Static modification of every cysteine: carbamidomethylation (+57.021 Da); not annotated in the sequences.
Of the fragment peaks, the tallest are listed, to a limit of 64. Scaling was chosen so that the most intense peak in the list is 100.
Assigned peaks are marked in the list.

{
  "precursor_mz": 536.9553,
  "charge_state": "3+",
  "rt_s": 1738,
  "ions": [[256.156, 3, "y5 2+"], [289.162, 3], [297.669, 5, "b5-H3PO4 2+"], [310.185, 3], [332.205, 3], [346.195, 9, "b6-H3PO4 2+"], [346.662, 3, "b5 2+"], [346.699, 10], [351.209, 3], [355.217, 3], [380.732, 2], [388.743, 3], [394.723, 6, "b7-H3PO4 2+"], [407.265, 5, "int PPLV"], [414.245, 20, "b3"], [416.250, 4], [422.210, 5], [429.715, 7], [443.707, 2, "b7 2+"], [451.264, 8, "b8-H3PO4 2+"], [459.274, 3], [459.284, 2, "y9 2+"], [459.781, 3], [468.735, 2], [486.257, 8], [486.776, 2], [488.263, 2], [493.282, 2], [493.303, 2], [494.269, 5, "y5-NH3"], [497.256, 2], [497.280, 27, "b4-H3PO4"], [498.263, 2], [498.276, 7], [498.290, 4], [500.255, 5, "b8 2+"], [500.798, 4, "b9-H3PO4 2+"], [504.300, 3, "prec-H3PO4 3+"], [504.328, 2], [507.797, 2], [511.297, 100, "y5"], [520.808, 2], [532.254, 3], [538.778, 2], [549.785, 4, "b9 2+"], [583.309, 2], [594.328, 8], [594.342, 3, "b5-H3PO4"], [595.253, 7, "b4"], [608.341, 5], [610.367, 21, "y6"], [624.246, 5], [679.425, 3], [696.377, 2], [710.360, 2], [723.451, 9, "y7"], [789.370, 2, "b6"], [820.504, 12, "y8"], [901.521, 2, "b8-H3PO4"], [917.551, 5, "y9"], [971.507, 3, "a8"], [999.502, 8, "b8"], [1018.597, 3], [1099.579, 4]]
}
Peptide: RKET[+79.9663]PPPLVPPAAR
Match confidence: 99%
Calculated mass: 1607.8549 Da
Precursor mass error: -6.7 ppm
Matched intensity: 69%
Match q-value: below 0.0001
From protein: Methylosome protein WDR77 (WDR77, Q9BQA1)
Stretches of unproven order: R1-E3, P10-R14

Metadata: The sample was taken from Homo sapiens. Proteolysis: trypsin. Instrument | autoflex.